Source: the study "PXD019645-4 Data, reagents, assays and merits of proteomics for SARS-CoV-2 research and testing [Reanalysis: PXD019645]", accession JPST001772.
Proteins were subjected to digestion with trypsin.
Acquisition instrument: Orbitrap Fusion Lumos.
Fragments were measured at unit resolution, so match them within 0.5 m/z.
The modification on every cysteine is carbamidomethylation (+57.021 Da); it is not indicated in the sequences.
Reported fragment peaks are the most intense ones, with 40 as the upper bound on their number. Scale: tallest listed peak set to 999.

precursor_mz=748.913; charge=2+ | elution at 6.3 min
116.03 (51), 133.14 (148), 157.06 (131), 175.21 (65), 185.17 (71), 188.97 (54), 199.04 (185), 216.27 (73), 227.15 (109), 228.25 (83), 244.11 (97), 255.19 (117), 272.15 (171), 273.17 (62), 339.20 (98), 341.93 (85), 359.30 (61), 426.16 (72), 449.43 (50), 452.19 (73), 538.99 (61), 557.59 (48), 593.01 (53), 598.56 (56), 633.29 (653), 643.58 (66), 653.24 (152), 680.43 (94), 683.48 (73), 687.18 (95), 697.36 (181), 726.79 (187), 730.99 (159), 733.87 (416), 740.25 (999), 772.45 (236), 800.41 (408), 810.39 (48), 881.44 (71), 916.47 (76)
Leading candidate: RSPTSSAIPLQSPR
Confidence in the match: confident, 99%
Modified residues: none
Molecular formula: C63H109N21O21
Calculated mass: 1495.8107 Da
Matched intensity: 49%
Cleavages seen: 7 of 13
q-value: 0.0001
Observed mass: 1495.811 Da
Order taken from the database: R1-S2, P3-S6, P9-Q11
Annotation: {"175.21": "y1", "272.15": "y2", "359.30": "y3", "697.36": "y6", "810.39": "y7", "881.44": "y8", "244.11": "b2", "687.18": "b7", "800.41": "b8", "157.06": "y1-H2O", "255.19": "y2-NH3", "680.43": "y6-NH3", "227.15": "b2-NH3", "216.27": "a2", "772.45": "a8", "740.25": "precursor-H2O^2+"}